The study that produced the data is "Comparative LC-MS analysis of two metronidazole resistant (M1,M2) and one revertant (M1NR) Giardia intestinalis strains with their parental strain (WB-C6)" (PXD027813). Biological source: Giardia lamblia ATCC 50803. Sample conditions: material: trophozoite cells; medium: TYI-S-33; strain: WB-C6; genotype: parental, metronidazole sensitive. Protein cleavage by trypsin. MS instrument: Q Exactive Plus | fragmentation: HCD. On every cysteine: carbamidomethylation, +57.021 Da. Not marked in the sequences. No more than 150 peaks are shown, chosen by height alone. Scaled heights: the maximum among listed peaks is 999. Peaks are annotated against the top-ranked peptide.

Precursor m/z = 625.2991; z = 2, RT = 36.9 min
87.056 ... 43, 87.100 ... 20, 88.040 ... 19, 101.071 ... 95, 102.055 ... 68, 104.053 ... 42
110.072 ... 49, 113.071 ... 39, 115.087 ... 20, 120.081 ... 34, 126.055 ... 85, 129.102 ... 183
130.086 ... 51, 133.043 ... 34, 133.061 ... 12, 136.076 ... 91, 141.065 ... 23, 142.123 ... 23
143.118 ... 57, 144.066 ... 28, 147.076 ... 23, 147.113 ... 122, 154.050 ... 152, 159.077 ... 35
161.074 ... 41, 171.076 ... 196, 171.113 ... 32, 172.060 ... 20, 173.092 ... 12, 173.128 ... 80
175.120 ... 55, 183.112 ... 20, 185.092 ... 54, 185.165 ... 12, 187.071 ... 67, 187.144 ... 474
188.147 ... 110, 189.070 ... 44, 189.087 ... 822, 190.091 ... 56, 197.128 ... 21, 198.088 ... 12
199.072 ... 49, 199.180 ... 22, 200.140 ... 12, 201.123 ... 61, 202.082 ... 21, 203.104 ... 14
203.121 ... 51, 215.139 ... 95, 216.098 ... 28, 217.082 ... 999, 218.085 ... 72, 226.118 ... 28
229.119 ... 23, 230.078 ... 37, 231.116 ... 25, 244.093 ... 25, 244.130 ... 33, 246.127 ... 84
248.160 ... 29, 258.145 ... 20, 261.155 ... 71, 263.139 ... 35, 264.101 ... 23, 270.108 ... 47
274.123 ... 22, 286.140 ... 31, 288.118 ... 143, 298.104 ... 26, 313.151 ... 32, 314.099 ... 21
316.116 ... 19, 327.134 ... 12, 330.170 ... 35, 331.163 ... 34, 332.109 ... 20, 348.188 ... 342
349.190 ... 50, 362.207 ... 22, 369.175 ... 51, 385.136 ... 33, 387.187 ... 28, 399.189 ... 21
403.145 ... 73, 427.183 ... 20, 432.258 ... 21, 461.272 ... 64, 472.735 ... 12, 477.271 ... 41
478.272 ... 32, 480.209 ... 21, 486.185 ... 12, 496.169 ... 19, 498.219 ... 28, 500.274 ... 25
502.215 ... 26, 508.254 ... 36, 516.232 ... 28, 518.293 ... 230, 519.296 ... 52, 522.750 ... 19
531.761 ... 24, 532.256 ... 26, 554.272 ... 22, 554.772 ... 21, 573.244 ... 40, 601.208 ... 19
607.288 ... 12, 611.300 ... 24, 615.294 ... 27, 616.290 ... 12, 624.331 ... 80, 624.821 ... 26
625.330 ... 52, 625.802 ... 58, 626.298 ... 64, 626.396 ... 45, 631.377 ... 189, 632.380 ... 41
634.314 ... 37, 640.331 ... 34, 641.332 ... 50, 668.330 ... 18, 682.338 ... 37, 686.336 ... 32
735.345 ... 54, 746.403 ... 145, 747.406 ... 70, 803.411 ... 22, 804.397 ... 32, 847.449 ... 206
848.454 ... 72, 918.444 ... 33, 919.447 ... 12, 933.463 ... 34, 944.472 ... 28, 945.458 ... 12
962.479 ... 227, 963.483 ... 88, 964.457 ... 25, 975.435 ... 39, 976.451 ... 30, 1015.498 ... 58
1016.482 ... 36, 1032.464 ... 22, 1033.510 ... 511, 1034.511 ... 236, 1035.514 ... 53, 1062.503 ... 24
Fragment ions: 147.113 = y1, 261.155 = y2, 348.188 = y3, 461.272 = y4, 518.293 = y5, 631.377 = y6, 746.403 = y7, 847.449 = y8, 962.479 = y9, 1033.510 = y10, 217.082 = b2, 288.118 = b3, 403.145 = b4, 129.102 = y1-H2O, 130.086 = y1-NH3, 244.130 = y2-NH3, 331.163 = y3-NH3, 944.472 = y9-H2O, 945.458 = y9-NH3, 472.735 = y9-H2O++, 1015.498 = y10-H2O, 1016.482 = y10-NH3, 508.254 = y10-H2O++, 199.072 = b2-H2O, 270.108 = b3-H2O, 385.136 = b4-H2O, 486.185 = b5-H2O, 601.208 = b6-H2O, 189.087 = a2, 616.290 = precursor-H2O++, 143.118 = internal-LG-CO, 159.077 = internal-AD-CO, 171.113 = internal-LG, 173.128 = internal-IS-CO, 183.112 = internal-IS-H2O, 187.071 = internal-AD, 201.123 = internal-IS, 202.082 = internal-SN, 229.119 = internal-DL, 258.145 = internal-GIS, 286.140 = internal-DLG, 298.104 = internal-EAD-H2O, 314.099 = internal-DTD-H2O, 316.116 = internal-EAD, 332.109 = internal-DTD, 387.187 = internal-TDLG, 87.056 = N immonium, 88.040 = D immonium, 102.055 = E immonium, 190.091 = a2 isotope, 218.085 = b2 isotope, 349.190 = y3 isotope, 519.296 = y5 isotope, 632.380 = y6 isotope, 747.406 = y7 isotope, 848.454 = y8 isotope, 963.483 = y9 isotope, 1034.511 = y10 isotope, 1035.514 = y10 2nd isotope
Possible identities:
#1 SEADTDLGISNK | 0.99
Modified residues: none
Molecular formula: C50H84N14O23
Calculated mass: 1248.5834 Da
Intensity explained: 62%
Cleavages seen: 10 of 11
Organism: Giardia intestinalis
Neutral mass: 1248.584 Da
Stretches of unproven order: S1-E2